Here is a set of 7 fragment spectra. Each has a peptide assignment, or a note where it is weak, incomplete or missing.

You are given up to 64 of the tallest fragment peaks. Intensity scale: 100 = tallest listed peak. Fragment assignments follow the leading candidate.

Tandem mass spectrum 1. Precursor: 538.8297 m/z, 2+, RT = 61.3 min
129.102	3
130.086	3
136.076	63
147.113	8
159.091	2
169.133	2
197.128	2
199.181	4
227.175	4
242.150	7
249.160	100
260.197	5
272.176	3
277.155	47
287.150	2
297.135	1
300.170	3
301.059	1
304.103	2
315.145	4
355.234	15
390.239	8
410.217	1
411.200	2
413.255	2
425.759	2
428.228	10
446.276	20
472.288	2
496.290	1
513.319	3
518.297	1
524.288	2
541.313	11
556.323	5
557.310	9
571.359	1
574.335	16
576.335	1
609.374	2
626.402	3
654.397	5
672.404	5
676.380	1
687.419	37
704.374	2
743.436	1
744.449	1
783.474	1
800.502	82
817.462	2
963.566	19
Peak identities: 249.160 is a2, 800.502 is y6, 136.076 is immonium Y, 277.155 is b2, 687.419 is y5, 446.276 is y3, 963.566 is y7, 574.335 is y4, 355.234 is internal LLQ, 541.313 is internal LLQW, 428.228 is internal LQW, 557.310 is y4-NH3, 390.239 is b3, 147.113 is y1, 242.150 is internal LQ, 556.323 is y4-H2O, 260.197 is y2, 199.181 is internal LL-CO, 227.175 is internal LL, 315.145 is internal QW, 130.086 is y1-NH3, 272.176 is internal WL-CO, 300.170 is internal WL, 129.102 is y1-H2O, 287.150 is internal QW-CO, 817.462 is b6, 159.091 is immonium W, 518.297 is internal YLLQ, 783.474 is y6-NH3
Putative IDs:
1. LYLLQWLK - 99%
Monoisotopic mass: 1075.6430 Da; Precursor mass error: +1.7 ppm; Species: Homo sapiens; Observed mass: 1075.645 Da

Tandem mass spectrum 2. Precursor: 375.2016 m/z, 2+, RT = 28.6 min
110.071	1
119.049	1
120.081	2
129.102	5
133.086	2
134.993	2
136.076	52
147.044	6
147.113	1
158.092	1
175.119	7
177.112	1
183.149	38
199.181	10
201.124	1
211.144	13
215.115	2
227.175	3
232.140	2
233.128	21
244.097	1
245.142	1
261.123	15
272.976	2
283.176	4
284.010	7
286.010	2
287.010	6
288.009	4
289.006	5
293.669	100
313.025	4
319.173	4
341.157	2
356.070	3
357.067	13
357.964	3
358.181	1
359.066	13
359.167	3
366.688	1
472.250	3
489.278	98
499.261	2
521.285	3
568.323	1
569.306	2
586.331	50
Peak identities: 293.669 is y6^2+, 489.278 is y5, 136.076 is immonium Y, 586.331 is y6, 183.149 is internal PI-CO, 233.128 is a2, 261.123 is b2, 211.144 is internal PI, 175.119 is y1, 319.173 is y3, 359.167 is y4-NH3, 472.250 is y5-NH3, 569.306 is y6-NH3, 215.115 is y2-NH3, 232.140 is y2, 366.688 is precursor-NH3^2+, 245.142 is y5^2+, 568.323 is y6-H2O, 158.092 is y1-NH3, 358.181 is y4-H2O
Putative IDs:
1. YPIGSGR - 98%
Monoisotopic mass: 748.3868 Da; Precursor mass error: +2.5 ppm; Species: Homo sapiens; Observed mass: 748.389 Da

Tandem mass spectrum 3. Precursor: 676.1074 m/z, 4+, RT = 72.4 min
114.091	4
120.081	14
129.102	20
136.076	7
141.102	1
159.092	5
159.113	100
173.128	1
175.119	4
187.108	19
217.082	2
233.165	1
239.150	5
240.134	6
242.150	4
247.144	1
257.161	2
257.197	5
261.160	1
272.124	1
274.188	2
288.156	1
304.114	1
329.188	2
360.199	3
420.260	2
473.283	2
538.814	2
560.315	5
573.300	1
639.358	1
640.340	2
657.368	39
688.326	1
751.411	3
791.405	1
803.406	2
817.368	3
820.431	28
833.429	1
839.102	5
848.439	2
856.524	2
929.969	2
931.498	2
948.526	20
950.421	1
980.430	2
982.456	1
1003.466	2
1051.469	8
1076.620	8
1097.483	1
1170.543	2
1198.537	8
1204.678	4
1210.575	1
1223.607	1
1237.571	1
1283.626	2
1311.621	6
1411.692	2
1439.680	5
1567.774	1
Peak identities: 159.113 is a2, 657.368 is y6, 820.431 is y7, 948.526 is y8, 187.108 is b2, 120.081 is immonium F, 1076.620 is y9, 136.076 is immonium Y, 839.102 is y21^3+, 257.197 is internal KK, 560.315 is y5, 175.119 is y1, 242.150 is internal LQ, 1204.678 is y10, 360.199 is y3, 257.161 is internal QK, 538.814 is y9^2+, 473.283 is y4, 931.498 is y8-NH3, 217.082 is internal TD, 640.340 is y6-NH3, 1003.466 is b9, 329.188 is y6^2+, 803.406 is y7-NH3, 420.260 is internal KKY, 288.156 is b3, 261.160 is internal FL, 233.165 is internal FL-CO, 1237.571 is b11, 639.358 is y6-H2O, 304.114 is internal TDS
Putative IDs:
1. SVTDSIRDEYAFLQKKYPSLANR - 99%
Monoisotopic mass: 2700.3871 Da; Precursor mass error: +4.9 ppm; Species: Homo sapiens; Observed mass: 2700.400 Da

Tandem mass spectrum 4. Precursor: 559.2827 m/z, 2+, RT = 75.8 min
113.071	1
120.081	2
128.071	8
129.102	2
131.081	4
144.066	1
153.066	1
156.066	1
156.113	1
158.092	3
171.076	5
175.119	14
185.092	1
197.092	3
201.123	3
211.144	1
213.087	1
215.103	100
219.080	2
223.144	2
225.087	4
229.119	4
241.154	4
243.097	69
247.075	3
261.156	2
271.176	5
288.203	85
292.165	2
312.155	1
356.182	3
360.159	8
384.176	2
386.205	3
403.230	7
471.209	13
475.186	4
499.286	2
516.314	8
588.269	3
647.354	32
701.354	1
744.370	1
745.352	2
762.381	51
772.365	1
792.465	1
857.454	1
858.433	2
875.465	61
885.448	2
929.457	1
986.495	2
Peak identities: 215.103 is a2, 288.203 is y2, 243.097 is b2, 875.465 is y7, 762.381 is y6, 647.354 is y5, 175.119 is y1, 471.209 is b4, 516.314 is y4, 360.159 is internal IDM, 403.230 is y3, 271.176 is y2-NH3, 225.087 is b2-H2O, 229.119 is internal ID, 475.186 is internal DMLD, 201.123 is internal ID-CO, 247.075 is internal DM, 356.182 is b3, 386.205 is y3-NH3, 158.092 is y1-NH3, 499.286 is y4-NH3, 745.352 is y6-NH3, 986.495 is y8-H2O, 858.433 is y7-NH3, 219.080 is internal DM-CO, 857.454 is y7-H2O, 744.370 is y6-H2O
Putative IDs:
1. (+42.01)-AEIDMLDIR - 99%
Monoisotopic mass: 1116.5485 Da; Precursor mass error: +2.1 ppm; Species: Homo sapiens; Observed mass: 1116.551 Da

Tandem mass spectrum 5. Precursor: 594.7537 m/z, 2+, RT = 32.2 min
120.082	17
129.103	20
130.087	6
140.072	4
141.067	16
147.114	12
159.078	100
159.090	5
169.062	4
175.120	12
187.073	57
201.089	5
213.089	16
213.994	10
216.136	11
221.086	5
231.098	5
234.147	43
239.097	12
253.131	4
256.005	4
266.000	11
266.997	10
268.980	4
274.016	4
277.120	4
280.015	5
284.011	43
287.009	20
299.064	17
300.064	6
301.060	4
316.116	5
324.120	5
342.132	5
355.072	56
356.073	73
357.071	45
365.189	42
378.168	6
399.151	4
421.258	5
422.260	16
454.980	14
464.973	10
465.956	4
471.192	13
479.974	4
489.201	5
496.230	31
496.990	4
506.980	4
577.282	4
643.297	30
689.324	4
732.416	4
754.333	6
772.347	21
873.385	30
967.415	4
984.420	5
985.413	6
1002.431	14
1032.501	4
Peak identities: 159.078 is a2, 187.073 is b2, 234.147 is y2, 365.189 is y3, 496.230 is y4, 643.297 is y5, 873.385 is y7, 772.347 is y6, 129.103 is y1-H2O, 120.082 is immonium F, 213.089 is internal ET-H2O, 1002.431 is y8, 147.114 is y1, 216.136 is y2-H2O, 130.087 is y1-NH3, 985.413 is y8-NH3, 754.333 is y6-H2O, 378.168 is internal TEF, 984.420 is y8-H2O, 231.098 is internal ET, 316.116 is b3, 201.089 is internal AE, 169.062 is b2-H2O, 399.151 is b4-H2O, 277.120 is internal EF
Putative IDs:
1. DAETEFMMSK - 99%
Monoisotopic mass: 1187.4839 Da; Precursor mass error: +7.6 ppm; Species: Homo sapiens; Observed mass: 1187.493 Da

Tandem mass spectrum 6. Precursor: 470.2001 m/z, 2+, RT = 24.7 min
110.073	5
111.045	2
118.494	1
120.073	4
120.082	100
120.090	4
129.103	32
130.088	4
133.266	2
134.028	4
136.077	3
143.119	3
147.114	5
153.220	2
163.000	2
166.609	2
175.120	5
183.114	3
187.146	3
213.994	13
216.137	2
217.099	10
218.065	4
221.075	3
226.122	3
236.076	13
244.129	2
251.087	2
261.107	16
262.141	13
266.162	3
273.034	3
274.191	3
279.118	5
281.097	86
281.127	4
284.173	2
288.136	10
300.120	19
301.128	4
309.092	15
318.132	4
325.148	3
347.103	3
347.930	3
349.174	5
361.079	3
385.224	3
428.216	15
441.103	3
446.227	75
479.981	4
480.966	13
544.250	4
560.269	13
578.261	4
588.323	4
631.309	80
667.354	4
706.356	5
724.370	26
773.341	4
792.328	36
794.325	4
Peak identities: 120.082 is immonium F, 446.227 is y4, 792.328 is y7, 129.103 is y1-H2O, 300.120 is internal N(+0.98)PS, 428.216 is y4-H2O, 262.141 is y2, 147.114 is y1, 349.174 is y3, 130.088 is y1-NH3, 281.127 is y5^2+, 347.103 is internal C(+57.02)AN(+0.98), 244.129 is y2-H2O
Putative IDs:
1. FC(+57.02)AN(+0.98)PSDK - 80%
2. FC(+57.02)ANPSDK isolated at M+1 - 20%
Species: Homo sapiens; Observed mass: 938.386 Da

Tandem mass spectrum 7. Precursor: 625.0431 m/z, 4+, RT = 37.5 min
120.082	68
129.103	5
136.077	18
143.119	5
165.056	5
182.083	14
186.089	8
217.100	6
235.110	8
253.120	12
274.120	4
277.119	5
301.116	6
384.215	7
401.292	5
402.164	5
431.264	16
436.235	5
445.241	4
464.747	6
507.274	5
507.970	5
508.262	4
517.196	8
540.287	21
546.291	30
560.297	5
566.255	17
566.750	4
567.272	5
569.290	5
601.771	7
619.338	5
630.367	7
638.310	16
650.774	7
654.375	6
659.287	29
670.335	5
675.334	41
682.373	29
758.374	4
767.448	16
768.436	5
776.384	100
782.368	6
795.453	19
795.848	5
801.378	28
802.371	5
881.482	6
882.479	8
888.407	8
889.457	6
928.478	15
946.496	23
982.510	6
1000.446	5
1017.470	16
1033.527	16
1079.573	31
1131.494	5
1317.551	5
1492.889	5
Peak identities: 776.384 is y7, 120.082 is immonium F, 675.334 is y6, 546.291 is y5, 659.287 is b12^2+, 801.378 is b7, 946.496 is y9, 136.077 is immonium Y, 566.255 is b10^2+, 638.310 is b6, 1017.470 is b9, 1033.527 is y10, 431.264 is y4, 928.478 is y9-H2O, 235.110 is internal AY, 888.407 is b8, 186.089 is internal NA, 650.774 is b12-NH3^2+, 601.771 is b11^2+, 301.116 is internal NAD, 889.457 is y8, 464.747 is y9-H2O^2+, 402.164 is internal SENA, 1317.551 is b12, 436.235 is y8-H2O^2+, 129.103 is y1-H2O, 1131.494 is b10, 567.272 is b5, 795.848 is b15-H2O^2+, 758.374 is y7-H2O, 508.262 is y10-H2O^2+, 445.241 is y8^2+
Putative IDs:
1. MGIQHAYSENADFSGLTEDNGLK - 99%
Monoisotopic mass: 2496.1227 Da; Precursor mass error: +8.2 ppm; Species: Homo sapiens; Observed mass: 2496.143 Da

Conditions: organism=Homo sapiens. Peptides were produced with trypsin as the protease. Fragmentation by HCD.